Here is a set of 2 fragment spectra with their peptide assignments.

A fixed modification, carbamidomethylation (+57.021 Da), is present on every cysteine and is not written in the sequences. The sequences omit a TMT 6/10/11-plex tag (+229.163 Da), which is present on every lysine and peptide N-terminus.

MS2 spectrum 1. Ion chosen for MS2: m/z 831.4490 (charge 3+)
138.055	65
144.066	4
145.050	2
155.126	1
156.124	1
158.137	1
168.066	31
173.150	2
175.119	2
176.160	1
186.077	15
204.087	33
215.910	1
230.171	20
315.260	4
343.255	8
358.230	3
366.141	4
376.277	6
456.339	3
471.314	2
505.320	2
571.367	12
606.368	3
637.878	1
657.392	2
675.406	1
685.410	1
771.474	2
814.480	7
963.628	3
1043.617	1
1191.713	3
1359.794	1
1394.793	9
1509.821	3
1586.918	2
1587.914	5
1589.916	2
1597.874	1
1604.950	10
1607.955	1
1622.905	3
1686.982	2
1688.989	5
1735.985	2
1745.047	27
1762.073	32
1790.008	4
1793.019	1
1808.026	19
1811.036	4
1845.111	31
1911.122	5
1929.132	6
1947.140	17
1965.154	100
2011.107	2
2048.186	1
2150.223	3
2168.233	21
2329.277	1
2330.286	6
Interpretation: LIDNN[+730.2644]KTEK
Match confidence: 90%
Lower-ranked matches: none found
Elemental formula: C97[13C]12H185N18[15N]3O43; Taxon: Homo sapiens; Residues the ladder does not order: none
Peaks accounted for: y1+ 376.277; y2+ 505.320; y3+ 606.368; y4+ 963.628; y6+ 1191.713; b1+ 343.255; b2+ 456.339; b3+ 571.367; b4+ 685.410; a1+ 315.260; HexNAc fragment 138.055; HexNAc fragment 144.066; HexNAc-2H2O 168.066; HexNAc-H2O 186.077; HexNAc 204.087; HexHexNAc 366.141; Y0+ 1762.073; Y1+ 1965.154; Y2+ 2168.233; Y3+ 2330.286; intact tag 230.171

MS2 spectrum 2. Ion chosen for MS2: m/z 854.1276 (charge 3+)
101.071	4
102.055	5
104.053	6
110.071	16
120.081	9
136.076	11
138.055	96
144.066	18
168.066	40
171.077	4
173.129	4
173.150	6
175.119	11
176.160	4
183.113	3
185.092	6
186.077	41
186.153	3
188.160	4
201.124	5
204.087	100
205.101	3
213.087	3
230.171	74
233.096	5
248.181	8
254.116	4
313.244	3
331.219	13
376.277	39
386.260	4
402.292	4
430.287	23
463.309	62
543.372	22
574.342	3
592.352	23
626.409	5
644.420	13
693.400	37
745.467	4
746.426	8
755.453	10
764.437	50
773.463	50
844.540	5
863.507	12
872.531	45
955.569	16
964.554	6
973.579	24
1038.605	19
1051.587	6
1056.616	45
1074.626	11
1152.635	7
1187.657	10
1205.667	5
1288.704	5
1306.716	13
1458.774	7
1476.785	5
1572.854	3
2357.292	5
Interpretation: TVITEVTTMTSTVATESK, carrying O-linked sugar of composition HexNAc1 (+203.079 Da) at an undetermined site
Match confidence: 90%
Lower-ranked matches: none found
Peaks accounted for: y1+ 376.277; y2+ 463.309; y3+ 592.352; y4+ 693.400; y5+ 764.437; y6+ 863.507; y7+ 964.554; y8+ 1051.587; y9+ 1152.635; b1+ 331.219; b2+ 430.287; b3+ 543.372; b4+ 644.420; b5+ 773.463; b6+ 872.531; b7+ 973.579; b8+ 1074.626; b9+ 1205.667; b10+ 1306.716; y3-H2O+ 574.342; y5-H2O+ 746.426; b4-H2O+ 626.409; b5-H2O+ 755.453; b7-H2O+ 955.569; b8-H2O+ 1056.616; b9-H2O+ 1187.657; b10-H2O+ 1288.704; b12-H2O+ 1476.785; a2+ 402.292; a5+ 745.467; a6+ 844.540; HexNAc fragment 138.055; HexNAc fragment 144.066; HexNAc-2H2O 168.066; HexNAc-H2O 186.077; HexNAc 204.087; Y0+ 2357.292; internal VT-CO 173.129; internal VT-H2O 183.113; internal VT 201.124; internal TM-CO 205.101; internal TM 233.096; Imm-E 102.055; Imm-M 104.053; intact tag 230.171

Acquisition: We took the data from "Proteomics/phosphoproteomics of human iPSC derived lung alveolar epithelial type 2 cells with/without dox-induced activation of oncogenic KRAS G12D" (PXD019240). The sample comes from Homo sapiens. For digestion, trypsin was used. Spectra from Q Exactive HF-X. The peak lists were processed by MaxQuant, which moves fragments of known charge to their 1+ m/z.